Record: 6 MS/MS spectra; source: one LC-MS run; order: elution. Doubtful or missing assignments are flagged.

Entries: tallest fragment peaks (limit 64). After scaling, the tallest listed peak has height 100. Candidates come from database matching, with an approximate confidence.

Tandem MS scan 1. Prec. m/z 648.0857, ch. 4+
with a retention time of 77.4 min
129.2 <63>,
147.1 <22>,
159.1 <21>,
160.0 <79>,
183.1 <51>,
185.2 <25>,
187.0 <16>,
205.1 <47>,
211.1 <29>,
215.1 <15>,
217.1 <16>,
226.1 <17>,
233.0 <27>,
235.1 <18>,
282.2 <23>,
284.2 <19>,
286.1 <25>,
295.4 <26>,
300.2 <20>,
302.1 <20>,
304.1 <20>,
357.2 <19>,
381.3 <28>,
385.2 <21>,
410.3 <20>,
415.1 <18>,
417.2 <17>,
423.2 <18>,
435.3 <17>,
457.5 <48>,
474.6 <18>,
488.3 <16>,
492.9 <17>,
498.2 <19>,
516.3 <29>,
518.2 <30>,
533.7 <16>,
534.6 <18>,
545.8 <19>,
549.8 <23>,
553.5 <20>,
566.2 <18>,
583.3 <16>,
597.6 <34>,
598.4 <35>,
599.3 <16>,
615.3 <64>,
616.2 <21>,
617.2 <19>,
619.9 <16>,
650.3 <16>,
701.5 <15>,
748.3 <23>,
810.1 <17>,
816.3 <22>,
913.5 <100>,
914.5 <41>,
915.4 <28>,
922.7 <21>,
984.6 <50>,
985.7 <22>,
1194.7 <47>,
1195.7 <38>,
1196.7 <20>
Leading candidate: MTDSVLVKS(ph)PQKPIAPSNPHSFK at M+1 [95%]
Molecular formula: C112H183N30O36PS; Explained intensity: 46%; Cleavages seen: 11 of 22; Protein match: Osmolarity two-component system protein SSK1 (SSK1, Q07084); Residues: 665-687; Taxon: Saccharomyces cerevisiae
Peak identities: 913.5 y8, 615.3 y5, 129.2 y1-H2O, 984.6 y9, 457.5 y8(2+), 1194.7 y11, 205.1 a2, 914.5 y8 M+1, 1195.7 y11 M+1, 597.6 y11(2+), 518.2 y4, 381.3 y3, 233.0 b2, 816.3 y7, 147.1 y1, 985.7 y9 M+1, 616.2 y5 M+1, 498.2 b13(3+), 417.2 b4-H2O, 492.9 y9(2+), 435.3 b4, 215.1 b2-H2O

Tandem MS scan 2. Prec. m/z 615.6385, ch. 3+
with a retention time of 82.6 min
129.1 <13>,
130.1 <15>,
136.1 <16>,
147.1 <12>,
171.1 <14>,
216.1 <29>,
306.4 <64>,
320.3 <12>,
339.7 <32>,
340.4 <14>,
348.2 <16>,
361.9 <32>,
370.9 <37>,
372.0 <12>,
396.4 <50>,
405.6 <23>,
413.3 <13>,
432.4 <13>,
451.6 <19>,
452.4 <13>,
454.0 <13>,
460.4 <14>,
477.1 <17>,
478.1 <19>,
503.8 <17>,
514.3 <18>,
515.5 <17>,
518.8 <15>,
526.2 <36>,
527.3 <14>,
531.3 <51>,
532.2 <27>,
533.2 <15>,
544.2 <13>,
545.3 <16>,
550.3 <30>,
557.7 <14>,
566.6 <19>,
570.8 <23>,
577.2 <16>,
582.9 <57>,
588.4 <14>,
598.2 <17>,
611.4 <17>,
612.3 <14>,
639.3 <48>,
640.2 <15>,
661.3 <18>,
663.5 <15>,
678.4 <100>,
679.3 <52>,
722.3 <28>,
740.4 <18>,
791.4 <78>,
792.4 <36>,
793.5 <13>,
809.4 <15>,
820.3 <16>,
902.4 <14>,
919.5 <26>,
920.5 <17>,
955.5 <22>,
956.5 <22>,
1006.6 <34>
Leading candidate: DRQGSIT(ph)SQLFNNRK at M+1 [75%]; DRQGS(ph)ITSQLFNNRK at M+1 [20%]
Same sequence; the site is what is uncertain.
Protein match: SNF1 protein kinase subunit beta-1 (SIP1, P32578); Residues: 29-43; Taxon: Saccharomyces cerevisiae
Peak identities, assuming the first: 678.4 y5, 791.4 y6, 582.9 precursor-H3PO4(3+), 679.3 y5 M+1, 531.3 y4, 396.4 y6(2+) or y9(3+), 639.3 b6-H2O, 370.9 b7-H3PO4(2+), 792.4 y6 M+1, 526.2 b5-H2O, 1006.6 y8, 339.7 y5(2+), 919.5 y7, 955.5 b9-H3PO4, 740.4 b7-H3PO4, 661.3 y5-NH3, 503.8 y8(2+), 920.5 y7 M+1, 545.3 y9-H3PO4(2+), 640.2 b6-H2O M+1, 130.1 y1-NH3, 460.4 y7(2+), 544.2 b5, 129.1 y1-H2O, 147.1 y1

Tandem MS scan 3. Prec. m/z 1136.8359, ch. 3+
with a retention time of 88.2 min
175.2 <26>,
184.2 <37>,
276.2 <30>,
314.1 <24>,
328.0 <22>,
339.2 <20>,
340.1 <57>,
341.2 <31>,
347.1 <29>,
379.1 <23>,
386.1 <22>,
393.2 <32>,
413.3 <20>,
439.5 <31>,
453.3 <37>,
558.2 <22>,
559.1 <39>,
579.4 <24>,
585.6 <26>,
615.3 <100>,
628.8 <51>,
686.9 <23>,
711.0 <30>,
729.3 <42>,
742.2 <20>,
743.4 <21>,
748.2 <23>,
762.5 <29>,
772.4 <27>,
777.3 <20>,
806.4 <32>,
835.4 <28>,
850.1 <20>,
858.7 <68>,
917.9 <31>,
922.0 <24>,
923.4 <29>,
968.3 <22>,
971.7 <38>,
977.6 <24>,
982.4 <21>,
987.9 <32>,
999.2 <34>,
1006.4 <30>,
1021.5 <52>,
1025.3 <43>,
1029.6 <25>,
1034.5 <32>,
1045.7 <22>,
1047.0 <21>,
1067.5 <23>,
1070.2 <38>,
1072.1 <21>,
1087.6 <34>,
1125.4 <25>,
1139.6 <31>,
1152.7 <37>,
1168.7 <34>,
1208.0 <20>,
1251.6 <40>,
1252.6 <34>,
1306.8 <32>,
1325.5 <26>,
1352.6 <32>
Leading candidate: KGGNSDSNYTN(deam)GGVPNQNNSSM(ox)FYENPEITR [60%]; KGGNSDSNYTNGGVPNQN(deam)NSSM(ox)FYENPEITR [5%]; KGGNSDSNYTNGGVPN(deam)QNNSSM(ox)FYENPEITR [5%]
Same sequence; the site is what is uncertain.
Peak identities, assuming the first: 615.3 y5, 1021.5 y8, 729.3 y6, 559.1 b6, 1168.7 y9, 1352.6 b14, 1139.6 b11, 276.2 y2, 923.4 b9 or y15(2+), 1325.5 y23(2+), 175.2 y1, 743.4 b8-NH3, 742.2 b8-H2O, 339.2 b4-H2O

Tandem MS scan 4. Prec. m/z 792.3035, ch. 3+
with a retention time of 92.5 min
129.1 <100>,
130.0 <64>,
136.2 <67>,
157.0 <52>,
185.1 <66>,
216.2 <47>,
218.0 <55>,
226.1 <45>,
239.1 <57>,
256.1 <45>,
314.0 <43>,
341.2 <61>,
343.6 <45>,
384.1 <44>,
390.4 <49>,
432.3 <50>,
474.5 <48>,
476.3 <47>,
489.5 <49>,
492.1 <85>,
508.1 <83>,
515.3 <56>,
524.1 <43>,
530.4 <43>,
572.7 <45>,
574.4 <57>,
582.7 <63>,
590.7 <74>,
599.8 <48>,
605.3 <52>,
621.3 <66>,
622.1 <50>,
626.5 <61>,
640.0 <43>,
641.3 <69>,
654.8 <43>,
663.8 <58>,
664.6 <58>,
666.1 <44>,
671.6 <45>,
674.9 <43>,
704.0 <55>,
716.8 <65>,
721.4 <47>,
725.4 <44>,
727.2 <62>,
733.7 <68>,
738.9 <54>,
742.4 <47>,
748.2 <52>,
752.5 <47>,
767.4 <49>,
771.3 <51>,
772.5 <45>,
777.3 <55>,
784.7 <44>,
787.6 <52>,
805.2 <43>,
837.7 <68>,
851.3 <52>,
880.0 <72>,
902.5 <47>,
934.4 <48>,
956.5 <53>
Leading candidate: SKDDIY(ph)DFEDNTDDEC(cam)NAK at M+1 [55%]; S(ph)KDDIYDFEDNTDDEC(cam)NAK at M+1 [15%]; SKDDIYDFEDNT(ph)DDEC(cam)NAK at M+1 [10%]
Same sequence; the site is what is uncertain.
Protein match: Guanine nucleotide-binding protein subunit beta 1 (GPB1, Q08886); Residues: 150-168; Taxon: Saccharomyces cerevisiae
Peak identities, assuming the first: 492.1 y4, 621.3 y5, 218.0 y2, 851.3 y7, 216.2 b2, 654.8 b10(2+)

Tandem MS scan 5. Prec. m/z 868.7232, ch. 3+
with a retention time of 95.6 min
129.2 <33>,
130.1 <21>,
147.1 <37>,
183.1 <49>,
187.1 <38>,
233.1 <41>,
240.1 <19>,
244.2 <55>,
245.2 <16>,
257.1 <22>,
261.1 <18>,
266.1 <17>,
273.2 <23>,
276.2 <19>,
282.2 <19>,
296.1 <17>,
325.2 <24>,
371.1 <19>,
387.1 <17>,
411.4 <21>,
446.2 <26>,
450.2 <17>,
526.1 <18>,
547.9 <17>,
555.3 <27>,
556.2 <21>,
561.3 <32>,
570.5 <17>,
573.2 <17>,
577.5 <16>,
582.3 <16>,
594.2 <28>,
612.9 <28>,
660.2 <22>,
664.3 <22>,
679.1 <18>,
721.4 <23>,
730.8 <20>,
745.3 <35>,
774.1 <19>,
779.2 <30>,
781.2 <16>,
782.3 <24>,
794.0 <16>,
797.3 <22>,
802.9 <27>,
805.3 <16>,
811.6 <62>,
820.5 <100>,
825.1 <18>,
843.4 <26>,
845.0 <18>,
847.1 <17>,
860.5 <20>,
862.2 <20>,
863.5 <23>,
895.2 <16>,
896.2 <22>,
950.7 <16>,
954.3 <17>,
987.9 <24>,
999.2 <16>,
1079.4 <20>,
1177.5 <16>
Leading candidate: no peptide assigned

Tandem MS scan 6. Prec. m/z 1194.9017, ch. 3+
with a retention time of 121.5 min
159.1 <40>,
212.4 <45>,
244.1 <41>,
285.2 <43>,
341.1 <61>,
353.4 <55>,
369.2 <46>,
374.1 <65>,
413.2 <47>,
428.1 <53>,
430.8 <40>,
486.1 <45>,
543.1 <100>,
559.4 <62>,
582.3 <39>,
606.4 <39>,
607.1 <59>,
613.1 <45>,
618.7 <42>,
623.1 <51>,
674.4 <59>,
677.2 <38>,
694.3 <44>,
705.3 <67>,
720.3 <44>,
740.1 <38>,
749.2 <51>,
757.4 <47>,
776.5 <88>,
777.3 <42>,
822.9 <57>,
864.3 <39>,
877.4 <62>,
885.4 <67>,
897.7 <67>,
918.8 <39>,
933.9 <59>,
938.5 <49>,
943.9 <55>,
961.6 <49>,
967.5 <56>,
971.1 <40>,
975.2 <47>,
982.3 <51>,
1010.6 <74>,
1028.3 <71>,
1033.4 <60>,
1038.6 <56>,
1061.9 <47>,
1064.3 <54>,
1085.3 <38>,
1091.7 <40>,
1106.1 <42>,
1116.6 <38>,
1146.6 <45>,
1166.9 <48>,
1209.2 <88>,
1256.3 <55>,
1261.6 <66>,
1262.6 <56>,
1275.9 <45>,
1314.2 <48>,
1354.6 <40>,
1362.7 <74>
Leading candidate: AVGGIVAHAPSWDPNESDLVGGTNEGS(ph)PLDNAQVK at M+1 [65%]; AVGGIVAHAPSWDPNES(ph)DLVGGTNEGSPLDNAQVK at M+1 [15%]; AVGGIVAHAPSWDPNESDLVGGT(ph)NEGSPLDNAQVK at M+1 [10%]
Same sequence; the site is what is uncertain.
Protein match: TATA-binding protein-associated factor MOT1 (MOT1, P32333); Residues: 67-101; Taxon: Saccharomyces cerevisiae
Peak identities, assuming the first: 776.5 b9, 705.3 b8, 1261.6 b13, 374.1 y3, 559.4 y5, 674.4 y6, 1262.6 b13 M+1, 353.4 b8(2+), 1146.6 b12, 285.2 b4, 777.3 b9 M+1, 159.1 Imm-W

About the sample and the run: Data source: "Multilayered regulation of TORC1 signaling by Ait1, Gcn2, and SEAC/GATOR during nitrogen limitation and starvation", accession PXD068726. Sampled organism(s): Saccharomyces cerevisiae. The peptides come from proteins digested with trypsin. The instrument used was Orbitrap Fusion Lumos. Fragments were measured at unit resolution, so match them within 0.5 m/z.